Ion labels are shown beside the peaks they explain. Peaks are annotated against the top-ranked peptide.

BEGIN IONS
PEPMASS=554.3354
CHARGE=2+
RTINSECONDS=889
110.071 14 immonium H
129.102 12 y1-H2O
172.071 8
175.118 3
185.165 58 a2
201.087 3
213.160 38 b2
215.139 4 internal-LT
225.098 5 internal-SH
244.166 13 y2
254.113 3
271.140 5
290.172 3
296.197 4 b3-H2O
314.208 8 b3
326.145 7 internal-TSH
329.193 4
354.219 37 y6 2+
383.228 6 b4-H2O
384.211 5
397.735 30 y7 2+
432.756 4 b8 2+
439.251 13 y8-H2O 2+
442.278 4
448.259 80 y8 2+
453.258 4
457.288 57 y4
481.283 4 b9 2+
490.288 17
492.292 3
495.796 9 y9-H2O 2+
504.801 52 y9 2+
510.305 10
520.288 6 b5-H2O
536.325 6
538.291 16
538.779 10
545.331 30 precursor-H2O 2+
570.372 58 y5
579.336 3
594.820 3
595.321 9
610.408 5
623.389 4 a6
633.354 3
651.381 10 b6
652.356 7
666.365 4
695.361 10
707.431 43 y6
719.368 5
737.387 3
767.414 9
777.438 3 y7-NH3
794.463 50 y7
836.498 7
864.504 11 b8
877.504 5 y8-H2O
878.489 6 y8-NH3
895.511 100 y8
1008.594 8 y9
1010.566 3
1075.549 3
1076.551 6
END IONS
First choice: VLTSHLGRPK
Probability: 99%
Elemental formula: C49H86N16O13
Theoretical neutral mass: 1106.6560 Da
Precursor error: +0.2 ppm
Share of listed intensity explained: 81%
Protein's organism: Akkermansia muciniphila
Order not shown by the fragments: G7-R8

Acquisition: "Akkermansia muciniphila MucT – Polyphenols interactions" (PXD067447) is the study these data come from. Taxon: Akkermansia muciniphila ATCC BAA-835. Experimental condition: strain: MucT (ATCC BAA-835); material: cells; medium: basal medium; treatment: vehicle control; time: 21 h. Proteolytic enzyme: trypsin. Instrument: Orbitrap Exploris 480; fragmentation: HCD.